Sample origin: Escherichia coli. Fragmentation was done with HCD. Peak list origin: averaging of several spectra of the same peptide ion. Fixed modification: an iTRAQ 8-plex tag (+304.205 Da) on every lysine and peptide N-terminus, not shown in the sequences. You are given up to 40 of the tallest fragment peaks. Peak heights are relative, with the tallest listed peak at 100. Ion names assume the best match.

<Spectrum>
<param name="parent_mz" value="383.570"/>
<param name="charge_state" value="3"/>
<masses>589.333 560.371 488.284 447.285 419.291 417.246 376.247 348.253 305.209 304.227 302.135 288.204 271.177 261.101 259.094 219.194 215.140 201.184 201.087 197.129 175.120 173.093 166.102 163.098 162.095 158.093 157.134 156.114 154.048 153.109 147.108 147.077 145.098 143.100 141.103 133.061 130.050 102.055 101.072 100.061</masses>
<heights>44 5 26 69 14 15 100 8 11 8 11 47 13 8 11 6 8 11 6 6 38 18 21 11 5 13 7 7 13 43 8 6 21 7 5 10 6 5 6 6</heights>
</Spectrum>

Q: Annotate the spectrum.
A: 175.120 y1 +R, 288.204 y2 +I, 417.246 y3 +E, 488.284 y4 +A, 589.333 y5 +T, 376.247 b1 +A, 447.285 b2 +A, 560.371 b3 +I, 158.093 y1-NH3, 271.177 y2-NH3, 348.253 a1, 419.291 a2, 145.098 int. TA-CO, 173.093 int. TA, 197.129 int. IT-H2O, 201.087 int. AE, 215.140 int. IT, 302.135 int. TAE, 102.055 Imm-E, 305.209 cleaved tag

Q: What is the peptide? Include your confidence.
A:
  AAITAEIR | fairly high, 95%

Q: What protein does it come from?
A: Large ribosomal subunit protein uL15 (rplO, P02413), residues 71 to 78; the same sequence is also encoded elsewhere (other genes: 1).

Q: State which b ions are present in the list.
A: b1, b2 and b3.

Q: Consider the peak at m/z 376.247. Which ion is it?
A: The annotation at m/z 376.247 is b1, which stands for the first residue (A), charge 1+.